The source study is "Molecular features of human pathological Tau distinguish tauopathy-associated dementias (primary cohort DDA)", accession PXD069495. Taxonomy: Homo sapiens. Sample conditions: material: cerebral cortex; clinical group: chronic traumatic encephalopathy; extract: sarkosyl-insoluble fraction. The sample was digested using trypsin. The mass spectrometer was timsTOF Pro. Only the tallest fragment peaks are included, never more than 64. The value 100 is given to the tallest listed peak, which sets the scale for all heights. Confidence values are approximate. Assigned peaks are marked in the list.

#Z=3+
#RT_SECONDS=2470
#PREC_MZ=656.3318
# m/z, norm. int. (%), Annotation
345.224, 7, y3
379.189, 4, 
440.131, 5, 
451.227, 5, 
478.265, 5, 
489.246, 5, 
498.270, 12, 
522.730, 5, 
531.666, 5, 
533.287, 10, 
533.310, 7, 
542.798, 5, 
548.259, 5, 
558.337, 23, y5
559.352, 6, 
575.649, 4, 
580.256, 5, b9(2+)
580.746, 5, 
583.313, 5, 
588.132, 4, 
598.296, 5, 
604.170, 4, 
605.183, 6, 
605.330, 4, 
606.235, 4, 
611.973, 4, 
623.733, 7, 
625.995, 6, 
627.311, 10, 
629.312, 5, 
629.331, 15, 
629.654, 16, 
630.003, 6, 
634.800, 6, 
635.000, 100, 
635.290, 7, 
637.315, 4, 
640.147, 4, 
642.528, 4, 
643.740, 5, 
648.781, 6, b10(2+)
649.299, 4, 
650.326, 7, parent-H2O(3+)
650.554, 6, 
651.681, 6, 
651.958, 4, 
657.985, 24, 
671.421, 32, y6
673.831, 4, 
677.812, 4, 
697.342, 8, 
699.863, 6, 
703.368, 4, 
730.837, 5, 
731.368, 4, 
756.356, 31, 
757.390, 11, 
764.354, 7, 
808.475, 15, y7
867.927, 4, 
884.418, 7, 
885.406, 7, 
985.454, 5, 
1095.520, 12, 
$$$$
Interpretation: [+27.9949]-RSELEEQQMHLNVGLR
P(correct): 0.20
Runners-up: RS[+27.9949]ELEEQQMHLNVGLR, 0.10